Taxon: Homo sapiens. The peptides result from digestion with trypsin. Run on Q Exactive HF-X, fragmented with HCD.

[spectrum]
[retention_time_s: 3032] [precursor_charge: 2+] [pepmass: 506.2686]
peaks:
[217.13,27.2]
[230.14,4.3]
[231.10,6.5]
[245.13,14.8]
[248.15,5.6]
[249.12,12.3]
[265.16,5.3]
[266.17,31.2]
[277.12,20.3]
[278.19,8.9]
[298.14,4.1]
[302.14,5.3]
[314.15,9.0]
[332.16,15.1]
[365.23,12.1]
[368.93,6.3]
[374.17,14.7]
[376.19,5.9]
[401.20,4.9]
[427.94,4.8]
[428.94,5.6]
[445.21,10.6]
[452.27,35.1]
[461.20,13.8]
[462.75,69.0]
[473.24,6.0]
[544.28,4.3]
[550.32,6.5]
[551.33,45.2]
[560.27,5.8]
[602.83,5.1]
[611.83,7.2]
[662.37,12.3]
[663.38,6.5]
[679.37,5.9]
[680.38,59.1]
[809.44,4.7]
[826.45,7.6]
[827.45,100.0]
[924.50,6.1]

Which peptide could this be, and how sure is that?
1) SPFEVSVDK[+4.0251] - 99%

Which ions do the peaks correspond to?
217.13 PF-CO internal, 245.13 PF internal, 248.15 y2-H2O, 249.12 FE-CO internal, 266.17 y2, 277.12 FE internal, 302.14 SVD internal, 314.15 b3-H2O, 332.16 b3, 365.23 y3, 374.17 PFE internal, 376.19 FEV internal, 401.20 VSVD internal, 452.27 y4, 461.20 b4, 462.75 y8²⁺, 473.24 PFEV internal, 551.33 y5, 560.27 b5, 662.37 y6-H2O, 680.38 y6, 809.44 y7-H2O, 827.45 y7, 924.50 y8

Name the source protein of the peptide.
Filamin-B (FLNB, O75369), residues 341 to 349.

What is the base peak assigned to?
m/z 827.45 is y7: the last 7 residues (FEVSVDK), charge 1+.

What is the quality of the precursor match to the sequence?
Computed m/z 506.2684, giving +0.4 ppm error.

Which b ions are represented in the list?
b3, b4 and b5.